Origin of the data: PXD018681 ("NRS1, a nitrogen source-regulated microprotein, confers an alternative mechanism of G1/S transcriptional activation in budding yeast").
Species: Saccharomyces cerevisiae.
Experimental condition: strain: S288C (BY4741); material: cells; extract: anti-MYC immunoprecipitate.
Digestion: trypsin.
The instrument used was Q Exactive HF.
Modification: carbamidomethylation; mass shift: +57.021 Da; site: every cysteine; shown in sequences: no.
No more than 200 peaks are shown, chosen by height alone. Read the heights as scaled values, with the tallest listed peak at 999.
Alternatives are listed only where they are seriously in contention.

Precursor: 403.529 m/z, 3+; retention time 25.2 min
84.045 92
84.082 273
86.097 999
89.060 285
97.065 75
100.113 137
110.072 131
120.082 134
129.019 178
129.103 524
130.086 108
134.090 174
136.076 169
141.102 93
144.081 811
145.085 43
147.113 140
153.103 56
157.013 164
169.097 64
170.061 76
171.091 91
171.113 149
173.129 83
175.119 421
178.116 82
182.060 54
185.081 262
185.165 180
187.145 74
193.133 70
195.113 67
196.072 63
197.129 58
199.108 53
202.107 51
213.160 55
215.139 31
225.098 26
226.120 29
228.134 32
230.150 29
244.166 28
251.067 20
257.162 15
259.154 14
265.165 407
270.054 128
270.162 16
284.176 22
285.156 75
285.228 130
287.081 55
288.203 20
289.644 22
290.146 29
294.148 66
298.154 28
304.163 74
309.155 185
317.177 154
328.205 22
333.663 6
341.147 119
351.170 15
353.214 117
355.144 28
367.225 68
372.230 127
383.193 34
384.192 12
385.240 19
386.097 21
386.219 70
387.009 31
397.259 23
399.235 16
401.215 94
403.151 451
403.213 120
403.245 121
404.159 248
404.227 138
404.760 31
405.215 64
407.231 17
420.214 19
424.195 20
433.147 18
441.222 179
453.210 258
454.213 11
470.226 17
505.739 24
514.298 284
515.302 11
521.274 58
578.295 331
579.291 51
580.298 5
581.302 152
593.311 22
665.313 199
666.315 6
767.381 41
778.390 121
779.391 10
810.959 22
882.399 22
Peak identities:
y1+	175.119
y2+	290.146
y3+	453.210
y4+	581.302
y5+	767.381
y5++	384.192
y6+	882.399
y7++	470.226
y8++	505.739
b2+	199.108
b4-H2O+	309.155
a2+	171.113
imm. K-NH3	84.082
imm. Y	136.076
y3+ isotope	454.213
Possible peptides:
- TPAGDWKYDR (prob. 90%)
PTMs: none
Chemical formula: C54H77N15O17
Explained intensity: 15%
Backbone bonds with an ion: 8 of 9
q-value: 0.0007
Organism: Saccharomyces cerevisiae
Precursor neutral mass: 1207.565 Da